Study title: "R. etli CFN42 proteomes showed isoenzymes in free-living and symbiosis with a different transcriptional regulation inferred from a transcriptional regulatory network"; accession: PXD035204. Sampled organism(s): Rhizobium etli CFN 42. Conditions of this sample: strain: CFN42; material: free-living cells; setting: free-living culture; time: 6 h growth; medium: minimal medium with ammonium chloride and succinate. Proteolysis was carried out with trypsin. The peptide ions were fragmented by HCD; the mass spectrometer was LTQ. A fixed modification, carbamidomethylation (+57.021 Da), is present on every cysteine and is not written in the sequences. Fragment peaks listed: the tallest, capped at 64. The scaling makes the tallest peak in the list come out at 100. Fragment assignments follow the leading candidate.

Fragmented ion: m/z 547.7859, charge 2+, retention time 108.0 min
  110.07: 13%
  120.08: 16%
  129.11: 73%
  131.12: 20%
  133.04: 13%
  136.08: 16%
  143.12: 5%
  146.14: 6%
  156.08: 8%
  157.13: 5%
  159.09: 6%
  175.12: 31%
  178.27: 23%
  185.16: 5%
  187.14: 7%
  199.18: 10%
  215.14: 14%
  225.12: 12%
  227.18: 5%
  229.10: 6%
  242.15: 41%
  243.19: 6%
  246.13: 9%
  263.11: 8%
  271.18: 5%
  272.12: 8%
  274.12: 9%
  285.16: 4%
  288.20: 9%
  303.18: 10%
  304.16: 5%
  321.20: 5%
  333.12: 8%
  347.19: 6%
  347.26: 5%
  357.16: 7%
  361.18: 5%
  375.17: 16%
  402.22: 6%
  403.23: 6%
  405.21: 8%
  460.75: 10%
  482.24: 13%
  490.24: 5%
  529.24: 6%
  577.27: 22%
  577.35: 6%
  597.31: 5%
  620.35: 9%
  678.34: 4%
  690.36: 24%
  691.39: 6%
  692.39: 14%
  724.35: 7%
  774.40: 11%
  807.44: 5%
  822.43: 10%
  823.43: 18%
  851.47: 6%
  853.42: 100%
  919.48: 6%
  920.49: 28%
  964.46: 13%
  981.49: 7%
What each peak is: y1 175.12, y2 304.16, y3 490.24, y4 577.27, y5 690.36, y6 853.42, y7 981.49, b2 242.15, b3 405.21, y7-NH3 964.46, y7-H2O²⁺ 482.24, b2-NH3 225.12, imm(Y) 136.08, imm(W) 159.09
Putative IDs: {"LQYLSWER": "almost certain, 99%"}
Mods: none
Formula: C51H75N13O14
Mass error: +1.5 ppm
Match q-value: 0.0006
Protein match: Hypothetical conserved protein (RHE_PF00386, Q2JYR0)
Residues: 20-27
Protein's organism: Rhizobium etli
Observed mass: 1093.557 Da